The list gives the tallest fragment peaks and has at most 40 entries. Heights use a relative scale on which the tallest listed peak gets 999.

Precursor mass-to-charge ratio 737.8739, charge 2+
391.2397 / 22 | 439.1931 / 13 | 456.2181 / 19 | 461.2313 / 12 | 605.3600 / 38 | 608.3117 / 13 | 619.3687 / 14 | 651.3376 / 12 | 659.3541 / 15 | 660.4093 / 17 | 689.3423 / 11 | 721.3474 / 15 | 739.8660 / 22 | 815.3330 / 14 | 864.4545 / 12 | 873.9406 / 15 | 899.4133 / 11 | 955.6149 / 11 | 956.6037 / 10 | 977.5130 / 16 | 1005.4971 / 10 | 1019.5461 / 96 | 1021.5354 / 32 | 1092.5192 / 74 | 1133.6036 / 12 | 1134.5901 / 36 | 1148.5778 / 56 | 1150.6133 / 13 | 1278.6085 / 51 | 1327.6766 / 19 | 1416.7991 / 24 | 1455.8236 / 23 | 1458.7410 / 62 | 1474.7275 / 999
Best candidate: NNLNPMWK[+86.0368]PFK, 0.30; alternatively NNLNPMWKPFK[+86.0368], 0.05
Annotated peaks for the first candidate: 1019.5461 is y7 | 605.3600 is y4 | 391.2397 is y3 | 456.2181 is b4 | 439.1931 is b4-NH3 | 1133.6036 is y8

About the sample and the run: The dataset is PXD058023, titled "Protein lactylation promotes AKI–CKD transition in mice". Sample source (organism): Mus musculus. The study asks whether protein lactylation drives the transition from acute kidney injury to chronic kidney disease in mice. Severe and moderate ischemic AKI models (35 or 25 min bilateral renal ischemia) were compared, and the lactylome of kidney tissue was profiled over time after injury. Sample conditions: material: kidney. Digestion was done with trypsin. Tandem mass spectra were obtained on timsTOF Pro. Where isotope peaks gave a fragment's charge, it was converted to its singly charged m/z.